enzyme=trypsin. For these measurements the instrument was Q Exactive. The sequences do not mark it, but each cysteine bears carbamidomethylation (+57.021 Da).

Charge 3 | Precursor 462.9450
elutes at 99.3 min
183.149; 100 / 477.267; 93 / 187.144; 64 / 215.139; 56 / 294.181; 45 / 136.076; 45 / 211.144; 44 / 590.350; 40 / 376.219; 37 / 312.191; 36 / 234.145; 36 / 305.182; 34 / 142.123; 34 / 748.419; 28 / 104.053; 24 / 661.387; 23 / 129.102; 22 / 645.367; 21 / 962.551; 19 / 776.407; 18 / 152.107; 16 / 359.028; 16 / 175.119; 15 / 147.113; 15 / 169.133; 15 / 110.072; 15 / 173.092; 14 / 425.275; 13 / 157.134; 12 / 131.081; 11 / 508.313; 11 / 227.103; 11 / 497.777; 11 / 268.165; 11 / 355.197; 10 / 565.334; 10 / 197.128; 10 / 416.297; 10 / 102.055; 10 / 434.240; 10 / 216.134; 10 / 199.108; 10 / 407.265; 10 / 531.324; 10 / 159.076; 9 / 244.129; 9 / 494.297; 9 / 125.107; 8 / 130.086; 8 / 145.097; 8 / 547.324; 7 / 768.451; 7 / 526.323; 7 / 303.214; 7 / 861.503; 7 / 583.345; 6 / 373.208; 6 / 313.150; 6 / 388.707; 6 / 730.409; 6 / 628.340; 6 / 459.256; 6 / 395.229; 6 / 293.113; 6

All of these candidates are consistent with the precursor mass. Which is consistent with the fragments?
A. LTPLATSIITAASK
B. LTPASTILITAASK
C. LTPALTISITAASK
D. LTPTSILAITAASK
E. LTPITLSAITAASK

Answer: E
Matches (b and y ions) = 10 for A, 8 for B, 8 for C, 9 for D and 14 for E.

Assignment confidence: secure
What each peak is: 183.15 (internal-PI-CO) | 477.27 (y5) | 187.14 (a2) | 215.14 (b2) | 294.18 (b3-H2O) | 211.14 (internal-PI) | 590.35 (y6) | 376.22 (y4) | 312.19 (b3) | 234.15 (y2) | 305.18 (y3) | 748.42 (y8) | 661.39 (y7) | 129.10 (y1-H2O) | 962.55 (y10) | 147.11 (y1) | 173.09 (internal-TA) | 425.28 (b4) | 131.08 (internal-SA-CO) | 508.31 (b5-H2O) | 197.13 (b2-H2O) | 216.13 (y2-H2O) | 199.11 (internal-TP) | 407.27 (b4-H2O) | 159.08 (internal-SA) | 244.13 (internal-TAA) | 130.09 (y1-NH3) | 145.10 (internal-TA-CO) | 526.32 (b5) | 861.50 (y9) | 583.35 (internal-PITLSA) | 373.21 (internal-TLSA) | 730.41 (y8-H2O) | 459.26 (y5-H2O)